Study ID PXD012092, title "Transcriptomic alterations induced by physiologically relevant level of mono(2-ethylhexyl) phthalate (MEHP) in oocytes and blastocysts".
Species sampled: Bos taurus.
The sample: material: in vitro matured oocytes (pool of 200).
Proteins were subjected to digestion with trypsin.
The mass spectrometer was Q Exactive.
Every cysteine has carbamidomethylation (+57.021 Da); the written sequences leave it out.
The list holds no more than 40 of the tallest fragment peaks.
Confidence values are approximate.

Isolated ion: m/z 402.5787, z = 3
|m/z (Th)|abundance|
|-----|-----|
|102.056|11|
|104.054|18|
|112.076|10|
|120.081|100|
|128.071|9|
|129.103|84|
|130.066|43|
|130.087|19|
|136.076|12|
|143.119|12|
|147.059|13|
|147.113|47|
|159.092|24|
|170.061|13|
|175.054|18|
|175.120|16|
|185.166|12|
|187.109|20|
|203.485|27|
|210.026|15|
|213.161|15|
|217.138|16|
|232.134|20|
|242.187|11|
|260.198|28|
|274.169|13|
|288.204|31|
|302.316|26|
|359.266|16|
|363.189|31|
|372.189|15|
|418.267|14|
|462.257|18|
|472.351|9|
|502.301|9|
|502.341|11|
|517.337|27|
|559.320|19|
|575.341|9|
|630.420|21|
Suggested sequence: KLFLEIVSEK [high, 99%]
Calculated monoisotopic mass: 1204.7067 Da | Precursor error: +6.2 ppm | Intensity explained: 39% | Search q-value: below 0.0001 | Observed mass: 1204.714 Da | Order not shown by the fragments: K1-L2, F3-L4, S8-E9
Ion assignments:
ion	m/z
Imm-F	120.081
y1-H2O	129.103
y1	147.113
y3	363.189
y1-NH3	130.087
y4	462.257
Imm-E	102.056
b4	502.341
b2	242.187
y5	575.341